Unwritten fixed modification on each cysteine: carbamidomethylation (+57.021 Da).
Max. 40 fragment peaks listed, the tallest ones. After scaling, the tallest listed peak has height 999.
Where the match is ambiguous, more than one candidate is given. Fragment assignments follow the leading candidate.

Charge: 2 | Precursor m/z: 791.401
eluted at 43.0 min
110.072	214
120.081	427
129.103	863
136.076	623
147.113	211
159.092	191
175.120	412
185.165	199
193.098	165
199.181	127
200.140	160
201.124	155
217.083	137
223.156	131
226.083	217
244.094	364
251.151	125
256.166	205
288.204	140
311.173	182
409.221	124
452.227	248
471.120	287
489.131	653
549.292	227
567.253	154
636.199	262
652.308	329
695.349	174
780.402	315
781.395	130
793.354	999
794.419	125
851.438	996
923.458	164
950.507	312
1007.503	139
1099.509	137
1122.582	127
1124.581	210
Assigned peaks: 120.08: F immonium, 175.12: y1+, 200.14: b2+, 695.35: b13-H2O++, 1122.58: y10+
Best match: KAMESGITEVVFDR
Conf.: 60%
Could also be: other, probability 40%
Measured neutral mass: 1580.787 Da
Likely also present: ENIAELGYKDDVVEVKDGYGR, charge 3, m/z 790.39; its peaks: 244.09: b2+, 452.23: y4+, 567.25: y5+, 794.42: y7+, 923.46: y8+

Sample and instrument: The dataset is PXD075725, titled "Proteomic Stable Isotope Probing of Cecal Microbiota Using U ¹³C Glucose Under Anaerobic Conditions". Experimental condition: organism: mouse cecal microbiota; treatment: 100% U-13C glucose labelling; medium: deoxygenated M9 medium with 0.3 g/L sodium thioglycolate; setting: anaerobic incubation. Cleavage enzyme: trypsin. Instrument: Orbitrap Fusion Lumos (fragmentation by HCD).